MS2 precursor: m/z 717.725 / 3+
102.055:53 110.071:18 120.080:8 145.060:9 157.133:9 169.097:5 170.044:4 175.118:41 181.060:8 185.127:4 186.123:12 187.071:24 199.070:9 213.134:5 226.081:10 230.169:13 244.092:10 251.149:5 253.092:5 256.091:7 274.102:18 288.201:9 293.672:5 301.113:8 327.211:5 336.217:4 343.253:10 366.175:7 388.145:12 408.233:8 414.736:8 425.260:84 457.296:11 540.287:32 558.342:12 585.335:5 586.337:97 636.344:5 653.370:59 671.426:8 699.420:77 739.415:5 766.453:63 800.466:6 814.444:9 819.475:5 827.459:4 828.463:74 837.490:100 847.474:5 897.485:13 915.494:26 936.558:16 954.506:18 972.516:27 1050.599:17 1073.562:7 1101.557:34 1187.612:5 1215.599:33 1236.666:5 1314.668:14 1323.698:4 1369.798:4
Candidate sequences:
1) [TMT6plex]-LNEIESGENVAILN[Deamidated]HLR | 0.99
Modified residues: a TMT 6/10/11-plex tag on the N-terminus and deamidation on N14
Molecular formula: C90[13C]4H156N25[15N]O31
Calculated monoisotopic mass: 2150.1534 Da
Intensity explained: 91%
Bonds covered: 16 of 16
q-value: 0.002
Source protein: Coiled-coil domain-containing protein 93 (NEMVEDRAFT_v1g90329, A7RQW5)
Residues the ladder does not order: none
Peaks accounted for:
102.055 53 E immonium
110.071 18 H immonium
120.080 8 ?
145.060 9 int(SG)
157.133 9 int(AI-CO)
169.097 5 ?
170.044 4 ?
175.118 41 y1
181.060 8 ?
185.127 4 int(AI)
186.123 12 ?
187.071 24 int(GE)
199.070 9 ?
213.134 5 y3 2+
226.081 10 int(NE-H2O)
230.169 13 whole tag
244.092 10 int(NE)
251.149 5 int(HL)
253.092 5 int(N[Deamidated]H)
256.091 7 int(ESG-H2O)
274.102 18 int(ESG)
288.201 9 y2
293.672 5 ?
301.113 8 int(GEN)
327.211 5 ?
336.217 4 ?
343.253 10 b1
366.175 7 int(LN[Deamidated]H)
388.145 12 int(SGEN)
408.233 8 y3-NH3
414.736 8 ?
425.260 84 y3
457.296 11 b2
540.287 32 y4
558.342 12 a3
585.335 5 ?
586.337 97 b3
636.344 5 y5-NH3
653.370 59 y5
671.426 8 a4
699.420 77 b4
739.415 5 ?
766.453 63 y6
800.466 6 a5
814.444 9 ?
819.475 5 ?
827.459 4 ?
828.463 74 b5
837.490 100 y7
847.474 5 ?
897.485 13 b6-H2O
915.494 26 b6
936.558 16 y8
954.506 18 b7-H2O
972.516 27 b7
1050.599 17 y9
1073.562 7 a8
1101.557 34 b8
1187.612 5 a9
1215.599 33 b9
1236.666 5 y11
1314.668 14 b10
1323.698 4 y12
1369.798 4 ?

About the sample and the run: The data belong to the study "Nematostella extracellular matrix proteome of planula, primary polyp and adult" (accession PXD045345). The material is from Nematostella vectensis. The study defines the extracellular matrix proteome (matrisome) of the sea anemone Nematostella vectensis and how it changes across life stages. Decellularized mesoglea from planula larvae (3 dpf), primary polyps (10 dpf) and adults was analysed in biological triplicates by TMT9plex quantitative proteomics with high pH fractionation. Protein digestion was performed with trypsin. Instrument: Q Exactive.